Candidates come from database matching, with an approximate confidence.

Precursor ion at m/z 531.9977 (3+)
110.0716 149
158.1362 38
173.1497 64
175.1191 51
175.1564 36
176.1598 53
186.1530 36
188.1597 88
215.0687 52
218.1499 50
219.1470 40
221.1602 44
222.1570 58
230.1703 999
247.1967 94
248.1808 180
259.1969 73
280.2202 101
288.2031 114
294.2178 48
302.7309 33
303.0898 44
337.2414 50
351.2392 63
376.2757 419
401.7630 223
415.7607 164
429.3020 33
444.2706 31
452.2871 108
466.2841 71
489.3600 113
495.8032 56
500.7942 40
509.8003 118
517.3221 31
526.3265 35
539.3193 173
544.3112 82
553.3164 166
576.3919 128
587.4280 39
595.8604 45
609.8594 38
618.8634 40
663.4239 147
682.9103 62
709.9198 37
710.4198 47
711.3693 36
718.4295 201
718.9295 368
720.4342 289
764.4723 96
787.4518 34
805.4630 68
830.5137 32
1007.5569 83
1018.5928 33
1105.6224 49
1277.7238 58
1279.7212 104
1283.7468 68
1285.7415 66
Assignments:
  376.28 y1 +K[+229.1629]
  489.36 y2 +I
  576.39 y3 +S
  663.42 y4 +S
  764.47 y5 +T
  1007.56 y7 +NE
  587.43 b1 +[+229.1629]-K[+229.1629]
  294.22 b1++
  351.24 b2++ +N
  830.51 b3 +E
  415.76 b3++
  466.28 b4++ +T
  1018.59 b5 +S
  509.80 b5++
  1105.62 b6 +S
  553.32 b6++
  609.86 b7++ +I
  500.79 b5-H2O++
  544.31 b6-H2O++
  526.33 p-NH3+++
  230.17 intact tag
Assignment: [+229.1629]-K[+229.1629]NETSSIK[+229.1629]
Certainty: near certain
Competing matches: none found
PTMs: a TMT 6/10/11-plex tag on the N-terminus, a TMT 6/10/11-plex tag on K1 and a TMT 6/10/11-plex tag on K8
Elemental formula: C61[13C]12H127N14[15N]3O21
Monoisotopic mass: 1592.9706 Da
Intensity explained: 45%
Source protein: Polyadenylate-binding protein-interacting protein 1, putative (PF3D7_1107300, Q8IIS9)
Precursor neutral mass: 1592.971 Da

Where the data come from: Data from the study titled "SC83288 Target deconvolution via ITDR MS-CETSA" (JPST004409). The biological material was derived from Plasmodium falciparum. Conditions of this sample: run type: fraction series; material: live cells; treatment: SC83288 dose series and vehicle (DMSO); thermal challenge temperature: 37 °C; TMT channels: 10-point SC83288 concentration range and DMSO; fraction: 8. Peptides were produced with trypsin as the protease. Recorded with HCD fragmentation (instrument: Q Exactive).